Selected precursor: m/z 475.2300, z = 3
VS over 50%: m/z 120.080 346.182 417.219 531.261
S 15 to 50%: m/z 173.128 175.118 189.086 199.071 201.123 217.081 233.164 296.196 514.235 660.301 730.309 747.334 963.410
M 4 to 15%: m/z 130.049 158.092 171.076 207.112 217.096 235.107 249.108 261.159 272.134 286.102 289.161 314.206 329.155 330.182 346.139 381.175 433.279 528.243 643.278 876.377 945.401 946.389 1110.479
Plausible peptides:
- LSLFSESENAGNR | 99%
PTMs: none | Precursor mass error: -4.0 ppm | Cleavages seen: 11 of 12 | Protein match: Ammonia monooxygenase subunit B (amoB, A0A060HVN7) | Protein positions: 78-90 | Organism: Nitrososphaera viennensis | Measured neutral mass: 1422.668 Da
Fragment ions: 346.182 = y3, 531.261 = y5, 417.219 = y4, 120.080 = immonium F, 173.128 = a2, 201.123 = b2, 296.196 = b3-18, 217.081 = int(SE), 514.235 = y5-17, 747.334 = y7, 199.071 = int(SE-18), 175.118 = y1, 963.410 = y9, 189.086 = int(SE-28), 730.309 = y7-17, 233.164 = int(LF-28), 660.301 = y6, 643.278 = y6-17, 158.092 = y1-17, 289.161 = y2, 235.107 = int(FS), 261.159 = int(LF), 876.377 = y8, 207.112 = int(FS-28), 272.134 = y2-17, 329.155 = y3-17, 946.389 = y9-17, 314.206 = b3, 217.096 = int(FS-18), 945.401 = y9-18, 1110.479 = y10

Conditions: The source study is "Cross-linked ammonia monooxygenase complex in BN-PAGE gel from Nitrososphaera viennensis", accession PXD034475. The sample was prepared from Nitrososphaera viennensis EN76. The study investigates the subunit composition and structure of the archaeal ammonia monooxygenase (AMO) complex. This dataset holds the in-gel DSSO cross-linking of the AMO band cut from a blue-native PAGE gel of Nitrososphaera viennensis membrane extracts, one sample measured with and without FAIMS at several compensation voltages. Conditions of this sample: strain: EN76; material: membrane protein complex (ammonia monooxygenase band); treatment: DSSO cross-linking; medium: freshwater medium with ammonium chloride and pyruvate, continuous culture; extract: DDM membrane extract, BN-PAGE band 7. Digestion was done with trypsin. The measurements used Q Exactive HF as the mass spectrometer and HCD for fragmentation.